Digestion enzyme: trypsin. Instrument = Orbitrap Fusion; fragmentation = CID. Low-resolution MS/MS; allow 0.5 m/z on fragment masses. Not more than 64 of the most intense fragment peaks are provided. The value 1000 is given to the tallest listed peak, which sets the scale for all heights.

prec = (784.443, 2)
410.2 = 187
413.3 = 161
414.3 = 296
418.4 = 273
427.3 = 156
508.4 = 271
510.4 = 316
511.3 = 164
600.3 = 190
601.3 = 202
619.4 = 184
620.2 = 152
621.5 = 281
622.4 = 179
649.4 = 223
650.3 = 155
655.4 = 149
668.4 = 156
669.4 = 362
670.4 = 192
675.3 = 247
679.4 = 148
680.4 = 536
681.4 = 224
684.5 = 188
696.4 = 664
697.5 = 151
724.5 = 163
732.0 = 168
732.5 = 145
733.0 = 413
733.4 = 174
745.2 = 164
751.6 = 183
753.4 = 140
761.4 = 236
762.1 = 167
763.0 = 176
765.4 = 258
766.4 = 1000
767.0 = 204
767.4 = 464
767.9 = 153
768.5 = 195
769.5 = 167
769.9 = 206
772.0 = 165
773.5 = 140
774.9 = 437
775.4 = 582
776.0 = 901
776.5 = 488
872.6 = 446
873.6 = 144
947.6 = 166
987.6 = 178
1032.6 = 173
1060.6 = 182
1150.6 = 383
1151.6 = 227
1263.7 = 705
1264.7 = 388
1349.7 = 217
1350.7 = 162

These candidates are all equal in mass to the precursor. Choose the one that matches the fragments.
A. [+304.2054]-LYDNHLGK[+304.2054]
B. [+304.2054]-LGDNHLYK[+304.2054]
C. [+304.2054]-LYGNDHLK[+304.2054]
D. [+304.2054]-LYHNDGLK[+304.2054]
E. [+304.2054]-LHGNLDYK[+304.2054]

Answer: A
b and y ions with a match: 9 for A, 2 for B, 3 for C, 5 for D and 2 for E.

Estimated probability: 95%
Fragment ions: b1 418.4, y2 508.4, y3 621.5, a3 668.4, b3 696.4, b3 iso1 697.5, precursor-H2O^2 775.4, y5 872.6, y5 iso1 873.6, b5 947.6, y6 987.6, a6 1032.6, b6 1060.6, y7 1150.6, y7 iso1 1151.6